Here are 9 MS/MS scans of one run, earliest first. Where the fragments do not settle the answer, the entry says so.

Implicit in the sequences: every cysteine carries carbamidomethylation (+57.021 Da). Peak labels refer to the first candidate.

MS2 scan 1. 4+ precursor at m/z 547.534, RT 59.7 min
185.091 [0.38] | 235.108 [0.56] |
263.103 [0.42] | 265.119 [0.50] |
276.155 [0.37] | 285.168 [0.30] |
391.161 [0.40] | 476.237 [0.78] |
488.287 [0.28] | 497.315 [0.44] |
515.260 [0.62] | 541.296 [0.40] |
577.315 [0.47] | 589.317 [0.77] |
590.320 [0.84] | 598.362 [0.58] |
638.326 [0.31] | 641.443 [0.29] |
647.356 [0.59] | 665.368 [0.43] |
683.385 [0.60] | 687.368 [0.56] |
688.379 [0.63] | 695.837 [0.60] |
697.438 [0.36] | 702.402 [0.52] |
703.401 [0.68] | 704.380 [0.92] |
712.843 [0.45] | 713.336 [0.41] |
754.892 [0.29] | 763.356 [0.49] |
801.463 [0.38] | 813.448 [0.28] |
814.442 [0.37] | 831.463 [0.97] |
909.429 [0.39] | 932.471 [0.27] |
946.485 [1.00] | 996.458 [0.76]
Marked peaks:
  285.168 b2
  638.326 y11^2+
  683.385 b6
  695.837 y12^2+
  697.438 y6
Putative peptide: RQPLTSIDSDNDFVTPKPR via the M+1 peak
Reliability: 90%
Other candidates: none close
PTMs: none | Calculated monoisotopic mass: 2185.1127 Da | Explained intensity: 10% | Neutral mass: 2186.107 Da (M+1 peak) | Order not shown by the fragments: R1-Q2, P3-S6, S9-F13, V14-R19

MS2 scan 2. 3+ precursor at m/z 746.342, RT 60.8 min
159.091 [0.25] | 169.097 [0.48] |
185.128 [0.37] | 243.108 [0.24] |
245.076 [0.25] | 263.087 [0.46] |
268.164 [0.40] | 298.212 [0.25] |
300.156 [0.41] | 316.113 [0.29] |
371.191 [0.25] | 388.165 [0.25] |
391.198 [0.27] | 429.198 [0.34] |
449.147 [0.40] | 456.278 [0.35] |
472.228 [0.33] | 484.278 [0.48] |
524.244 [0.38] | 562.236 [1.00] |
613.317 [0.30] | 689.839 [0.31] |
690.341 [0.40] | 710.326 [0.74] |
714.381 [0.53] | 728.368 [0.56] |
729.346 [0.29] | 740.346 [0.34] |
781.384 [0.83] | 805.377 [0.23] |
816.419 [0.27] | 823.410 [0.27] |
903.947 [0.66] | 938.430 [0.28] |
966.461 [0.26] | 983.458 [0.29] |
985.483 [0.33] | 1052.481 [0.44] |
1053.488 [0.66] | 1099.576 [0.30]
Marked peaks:
  159.091 immonium W
  391.198 y7^2+
  524.244 b5
  710.326 b6
  740.346 parent-NH3^3+
  781.384 y7
  823.410 b7
  938.430 b8
  966.461 y9
  1052.481 b9
  1053.488 y10
Putative peptide: HGTDLWIDNMSNAPSHSPEK via the M+1 peak
Reliability: 90%
Other candidates: none close
PTMs: none | Calculated monoisotopic mass: 2235.0015 Da | Explained intensity: 30% | Neutral mass: 2236.004 Da (M+1 peak) | Order not shown by the fragments: H1-L5, N12-A13, P14-K20

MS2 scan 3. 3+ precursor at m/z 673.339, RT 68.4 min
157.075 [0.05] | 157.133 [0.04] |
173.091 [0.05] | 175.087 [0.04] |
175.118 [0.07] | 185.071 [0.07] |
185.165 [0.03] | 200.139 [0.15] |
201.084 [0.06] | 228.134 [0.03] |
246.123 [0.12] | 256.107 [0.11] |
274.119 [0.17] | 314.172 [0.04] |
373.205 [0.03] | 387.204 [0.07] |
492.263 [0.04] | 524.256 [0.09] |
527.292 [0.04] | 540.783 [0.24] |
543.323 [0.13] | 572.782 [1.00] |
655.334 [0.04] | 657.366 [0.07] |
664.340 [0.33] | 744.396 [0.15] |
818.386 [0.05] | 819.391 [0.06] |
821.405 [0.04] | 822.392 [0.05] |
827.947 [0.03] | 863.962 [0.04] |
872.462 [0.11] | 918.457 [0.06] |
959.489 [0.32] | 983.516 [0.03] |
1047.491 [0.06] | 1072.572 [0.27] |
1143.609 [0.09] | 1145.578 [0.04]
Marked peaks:
  175.118 y1
  524.256 b10^2+
  657.366 y6
  744.396 y7
  821.405 y15-H2O^2+
  822.392 b16^2+
  872.462 y8
  918.457 b9
  1047.491 b10
Putative peptide: SAISVGSRCEVQSPGQSLR
Reliability: 90%
Other candidates: none close
PTMs: only the fixed ones | Calculated monoisotopic mass: 2017.0011 Da | Explained intensity: 15% | Neutral mass: 2016.995 Da | Order not shown by the fragments: S1-C9, P14-Q16, S17-L18

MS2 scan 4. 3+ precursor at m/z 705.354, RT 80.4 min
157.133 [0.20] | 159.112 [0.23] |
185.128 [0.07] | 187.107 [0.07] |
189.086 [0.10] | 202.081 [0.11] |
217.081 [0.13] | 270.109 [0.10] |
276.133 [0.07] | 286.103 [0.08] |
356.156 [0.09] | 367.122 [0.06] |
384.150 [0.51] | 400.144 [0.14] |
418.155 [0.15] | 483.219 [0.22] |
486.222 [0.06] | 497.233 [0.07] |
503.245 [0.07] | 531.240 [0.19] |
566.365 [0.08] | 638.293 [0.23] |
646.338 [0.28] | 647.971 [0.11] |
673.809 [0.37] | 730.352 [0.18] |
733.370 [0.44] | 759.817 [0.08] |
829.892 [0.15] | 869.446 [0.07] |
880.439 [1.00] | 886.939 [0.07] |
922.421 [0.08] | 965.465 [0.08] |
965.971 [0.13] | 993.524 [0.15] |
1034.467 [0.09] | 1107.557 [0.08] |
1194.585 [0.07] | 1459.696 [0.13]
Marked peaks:
  157.133 a2
  185.128 b2
  829.892 y15^2+
  965.465 y18^2+
  965.971 y18^2+ isotope
Putative peptide: ALGTIGESNYHFGVTYVGTK
Reliability: 40%
Other candidates: anything else (60%)
Neutral mass: 2113.040 Da

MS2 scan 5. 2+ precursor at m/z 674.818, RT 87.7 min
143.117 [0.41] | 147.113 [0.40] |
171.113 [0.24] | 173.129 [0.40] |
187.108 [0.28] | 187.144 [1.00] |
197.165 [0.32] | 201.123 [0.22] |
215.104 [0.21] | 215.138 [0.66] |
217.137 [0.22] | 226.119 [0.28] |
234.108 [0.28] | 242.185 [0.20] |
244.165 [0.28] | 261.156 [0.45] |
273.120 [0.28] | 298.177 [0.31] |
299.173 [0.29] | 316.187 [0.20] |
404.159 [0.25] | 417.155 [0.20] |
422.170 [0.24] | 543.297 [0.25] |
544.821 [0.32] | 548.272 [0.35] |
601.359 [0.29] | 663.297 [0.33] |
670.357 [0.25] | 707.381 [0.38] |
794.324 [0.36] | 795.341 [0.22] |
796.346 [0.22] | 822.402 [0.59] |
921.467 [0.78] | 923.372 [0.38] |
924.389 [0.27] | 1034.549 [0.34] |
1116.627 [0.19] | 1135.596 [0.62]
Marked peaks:
  234.108 y2
  273.120 y3-H2O
  404.159 y4-H2O
  417.155 b4
  422.170 y4
Putative peptide: AGQCVIGLQMGTN
Reliability: 70%
Other candidates: anything else (30%)
Neutral mass: 1347.621 Da

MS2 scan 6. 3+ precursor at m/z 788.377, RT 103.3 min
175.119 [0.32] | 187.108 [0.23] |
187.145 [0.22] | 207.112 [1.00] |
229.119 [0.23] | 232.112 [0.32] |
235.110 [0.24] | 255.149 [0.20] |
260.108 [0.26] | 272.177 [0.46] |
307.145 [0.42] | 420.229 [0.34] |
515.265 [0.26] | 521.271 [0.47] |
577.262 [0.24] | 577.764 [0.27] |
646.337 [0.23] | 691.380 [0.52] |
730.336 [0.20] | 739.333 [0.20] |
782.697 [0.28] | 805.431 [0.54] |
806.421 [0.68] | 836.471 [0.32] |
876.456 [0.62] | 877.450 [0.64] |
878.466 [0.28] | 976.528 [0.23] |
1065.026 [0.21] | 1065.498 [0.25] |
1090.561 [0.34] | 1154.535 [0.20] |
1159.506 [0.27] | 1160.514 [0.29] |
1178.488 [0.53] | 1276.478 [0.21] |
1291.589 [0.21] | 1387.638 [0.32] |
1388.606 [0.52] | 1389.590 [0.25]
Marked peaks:
  207.112 a2
  235.110 b2
  307.145 y2
  420.229 y3
  521.271 y4
  691.380 y6
  782.697 parent-NH3^3+
  806.421 y7
  877.450 y8
  976.528 y9
  1065.026 y18^2+
  1159.506 b9
  1160.514 b9 isotope
  1387.638 b11
Putative peptide: AYWQVHMDQLDVAN(deam)GLTLCK
Reliability: 70%
Other candidates: AYWQVHMDQLDVANGLTLCK via the M+1 peak (15%); anything else (15%)
Neutral mass: 2362.109 Da

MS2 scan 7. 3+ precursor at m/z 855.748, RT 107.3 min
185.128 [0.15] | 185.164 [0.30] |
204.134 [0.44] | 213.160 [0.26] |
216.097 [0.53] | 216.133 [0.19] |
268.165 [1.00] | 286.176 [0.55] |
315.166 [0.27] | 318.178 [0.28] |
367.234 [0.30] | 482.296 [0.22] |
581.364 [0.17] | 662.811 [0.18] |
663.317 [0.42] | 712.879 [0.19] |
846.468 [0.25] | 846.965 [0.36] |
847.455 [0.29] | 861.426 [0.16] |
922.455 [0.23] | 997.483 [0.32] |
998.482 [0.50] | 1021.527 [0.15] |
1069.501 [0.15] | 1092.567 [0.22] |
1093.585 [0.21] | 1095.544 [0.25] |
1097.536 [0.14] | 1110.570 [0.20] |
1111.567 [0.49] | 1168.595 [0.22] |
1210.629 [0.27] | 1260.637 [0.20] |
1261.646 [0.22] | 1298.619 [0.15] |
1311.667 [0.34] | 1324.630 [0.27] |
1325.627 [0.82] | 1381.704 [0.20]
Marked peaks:
  204.134 y2
  286.176 a3
  922.455 y8
  1021.527 y9
Putative peptide: EALENTEVPVGCLMVYNNEVVGK via the M+1 peak
Reliability: 55%
Other candidates: anything else (45%)
Neutral mass: 2564.222 Da (M+1 peak)

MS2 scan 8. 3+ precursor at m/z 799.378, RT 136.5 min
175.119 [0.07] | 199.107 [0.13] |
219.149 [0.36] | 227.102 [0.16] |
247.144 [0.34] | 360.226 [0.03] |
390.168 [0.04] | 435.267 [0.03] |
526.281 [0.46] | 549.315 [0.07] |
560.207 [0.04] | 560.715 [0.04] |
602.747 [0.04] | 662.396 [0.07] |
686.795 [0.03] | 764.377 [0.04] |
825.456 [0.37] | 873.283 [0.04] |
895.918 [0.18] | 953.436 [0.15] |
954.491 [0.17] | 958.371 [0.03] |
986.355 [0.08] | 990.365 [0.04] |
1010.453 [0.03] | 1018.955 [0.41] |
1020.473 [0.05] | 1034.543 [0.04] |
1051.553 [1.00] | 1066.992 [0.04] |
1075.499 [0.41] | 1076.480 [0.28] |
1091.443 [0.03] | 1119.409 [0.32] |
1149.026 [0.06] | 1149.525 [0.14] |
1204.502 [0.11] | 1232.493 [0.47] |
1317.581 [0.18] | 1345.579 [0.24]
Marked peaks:
  175.119 y1
  199.107 internal PE-CO
  219.149 a2
  227.102 internal PE
  247.144 b2
  360.226 b3
  390.168 internal PEY
  435.267 y3
  526.281 y8^2+
  549.315 y4
  662.396 y5
  825.456 y6
  895.918 y14^2+
  953.436 y15^2+
  954.491 y7
  990.365 b8
  1010.453 y16-NH3^2+
  1018.955 y16^2+
  1051.553 y8
  1066.992 y17-NH3^2+
  1075.499 y17^2+
  1119.409 b9
  1149.026 y18^2+
  1149.525 y18^2+ isotope
  1204.502 a10
  1232.493 b10
  1317.581 a11
  1345.579 b11
Putative peptide: VFIMDSCDELIPEYLNFIR + a sodium ion in place of a proton (+21.982 Da) (site open)
Reliability: 90%
Other candidates: none close
Neutral mass: 2395.112 Da

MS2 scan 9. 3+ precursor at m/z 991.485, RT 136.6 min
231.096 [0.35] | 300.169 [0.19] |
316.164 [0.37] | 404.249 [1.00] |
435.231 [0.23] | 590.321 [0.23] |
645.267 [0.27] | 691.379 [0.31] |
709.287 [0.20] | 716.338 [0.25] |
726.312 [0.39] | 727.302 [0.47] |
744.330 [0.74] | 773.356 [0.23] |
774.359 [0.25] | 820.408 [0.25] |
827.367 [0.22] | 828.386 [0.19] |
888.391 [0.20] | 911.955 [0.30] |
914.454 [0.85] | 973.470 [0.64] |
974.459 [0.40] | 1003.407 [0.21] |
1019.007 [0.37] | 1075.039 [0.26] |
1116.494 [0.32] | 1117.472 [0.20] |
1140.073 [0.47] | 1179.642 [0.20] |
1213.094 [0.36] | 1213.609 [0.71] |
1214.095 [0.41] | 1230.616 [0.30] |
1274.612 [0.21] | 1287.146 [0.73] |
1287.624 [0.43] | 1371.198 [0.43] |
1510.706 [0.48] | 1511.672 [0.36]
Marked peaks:
  231.096 b2
  773.356 y6
  774.359 y6 isotope
  888.391 y7
  1003.407 y8
  1075.039 y19^2+
  1116.494 y9
  1213.094 y21^2+
  1230.616 b11-H2O
  1510.706 y13
Putative peptide: TEPAFFELDVVVLGSHLIDDYGNTYR via the M+2 peak
Reliability: 90%
Other candidates: none close
PTMs: none | Calculated monoisotopic mass: 2969.4447 Da | Explained intensity: 20% | Neutral mass: 2971.433 Da (M+2 peak) | Order not shown by the fragments: T1-E2, P3-F5, F6-E7, L8-L13, G14-L17, Y21-R26

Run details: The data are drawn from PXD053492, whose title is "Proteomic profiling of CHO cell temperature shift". organism=Cricetulus griseus. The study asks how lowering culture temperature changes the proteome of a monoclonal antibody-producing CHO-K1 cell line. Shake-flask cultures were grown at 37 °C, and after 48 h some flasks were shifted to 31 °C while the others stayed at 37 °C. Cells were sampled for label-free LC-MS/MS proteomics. Recorded for this sample: strain: CHO-K1 (monoclonal antibody producing); material: cells; medium: SFM-II; treatment: 37 °C (no shift). Digestion: trypsin. Spectra were recorded on Orbitrap Eclipse using HCD fragmentation.